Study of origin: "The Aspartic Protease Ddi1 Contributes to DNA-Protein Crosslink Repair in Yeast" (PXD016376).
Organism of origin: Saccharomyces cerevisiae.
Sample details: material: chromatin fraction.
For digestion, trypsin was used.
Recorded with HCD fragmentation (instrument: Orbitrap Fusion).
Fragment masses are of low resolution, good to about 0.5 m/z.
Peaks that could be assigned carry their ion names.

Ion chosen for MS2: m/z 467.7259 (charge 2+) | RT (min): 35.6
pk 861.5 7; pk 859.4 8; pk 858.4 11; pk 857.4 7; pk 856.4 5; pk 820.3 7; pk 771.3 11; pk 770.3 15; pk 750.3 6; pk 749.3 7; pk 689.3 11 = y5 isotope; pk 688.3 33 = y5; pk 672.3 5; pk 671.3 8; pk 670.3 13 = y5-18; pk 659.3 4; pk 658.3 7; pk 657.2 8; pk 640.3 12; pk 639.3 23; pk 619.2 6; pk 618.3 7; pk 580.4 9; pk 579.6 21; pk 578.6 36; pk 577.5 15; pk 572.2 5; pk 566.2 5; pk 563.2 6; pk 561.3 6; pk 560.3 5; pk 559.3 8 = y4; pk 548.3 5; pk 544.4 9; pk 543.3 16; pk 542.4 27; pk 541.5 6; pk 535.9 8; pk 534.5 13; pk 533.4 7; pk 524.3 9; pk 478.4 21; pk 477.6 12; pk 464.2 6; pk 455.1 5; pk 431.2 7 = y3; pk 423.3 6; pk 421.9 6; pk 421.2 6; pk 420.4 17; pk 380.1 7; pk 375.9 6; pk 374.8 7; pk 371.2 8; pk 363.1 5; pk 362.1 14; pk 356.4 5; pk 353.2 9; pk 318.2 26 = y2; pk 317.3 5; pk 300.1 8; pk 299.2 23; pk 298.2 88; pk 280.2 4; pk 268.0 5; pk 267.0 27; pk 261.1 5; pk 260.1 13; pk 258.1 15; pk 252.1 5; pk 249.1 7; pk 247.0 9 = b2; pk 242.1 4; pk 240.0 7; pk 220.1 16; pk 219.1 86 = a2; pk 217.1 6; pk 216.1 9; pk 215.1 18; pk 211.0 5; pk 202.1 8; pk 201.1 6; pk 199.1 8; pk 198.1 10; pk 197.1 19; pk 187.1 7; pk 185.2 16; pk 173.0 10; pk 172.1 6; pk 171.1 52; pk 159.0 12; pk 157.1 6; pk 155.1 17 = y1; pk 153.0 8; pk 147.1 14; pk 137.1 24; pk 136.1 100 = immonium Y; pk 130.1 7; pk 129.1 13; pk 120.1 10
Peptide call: DMEQLYK[Label:13C(6)15N(2)]
Posterior probability: 75%
Measured neutral mass: 933.437 Da